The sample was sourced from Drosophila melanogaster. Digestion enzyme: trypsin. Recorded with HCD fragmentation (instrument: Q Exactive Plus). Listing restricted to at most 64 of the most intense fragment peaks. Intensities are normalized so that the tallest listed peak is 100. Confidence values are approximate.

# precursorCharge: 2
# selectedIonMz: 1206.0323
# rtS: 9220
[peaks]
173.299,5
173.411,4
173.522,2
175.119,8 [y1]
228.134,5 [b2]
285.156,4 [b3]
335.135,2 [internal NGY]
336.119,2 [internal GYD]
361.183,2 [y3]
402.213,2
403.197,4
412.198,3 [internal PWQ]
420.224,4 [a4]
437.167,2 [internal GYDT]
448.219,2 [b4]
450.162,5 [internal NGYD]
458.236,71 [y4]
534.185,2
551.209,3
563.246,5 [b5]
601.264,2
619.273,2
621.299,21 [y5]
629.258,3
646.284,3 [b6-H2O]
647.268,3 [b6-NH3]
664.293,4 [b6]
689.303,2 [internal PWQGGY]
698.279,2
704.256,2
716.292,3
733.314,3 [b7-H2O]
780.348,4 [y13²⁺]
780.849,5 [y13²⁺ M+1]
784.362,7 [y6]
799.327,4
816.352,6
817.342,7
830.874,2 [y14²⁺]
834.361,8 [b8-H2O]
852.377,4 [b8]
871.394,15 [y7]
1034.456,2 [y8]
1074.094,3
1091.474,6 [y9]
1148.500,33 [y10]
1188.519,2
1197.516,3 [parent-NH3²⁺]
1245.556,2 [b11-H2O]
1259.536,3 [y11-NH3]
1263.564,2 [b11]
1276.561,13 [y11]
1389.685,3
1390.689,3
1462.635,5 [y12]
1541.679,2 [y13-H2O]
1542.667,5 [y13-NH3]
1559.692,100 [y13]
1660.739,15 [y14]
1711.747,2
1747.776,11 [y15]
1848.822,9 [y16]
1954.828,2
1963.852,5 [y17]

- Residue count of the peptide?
  The peptide is 21 residues long.

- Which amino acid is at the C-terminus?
  R, that is, arginine.

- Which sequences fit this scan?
  LNGYDTSTPWQGGYSYYPGER - 0.99

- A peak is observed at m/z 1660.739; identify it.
  m/z 1660.739 is labelled y14, which refers to the last 14 residues (TPWQGGYSYYPGER), charge 1+.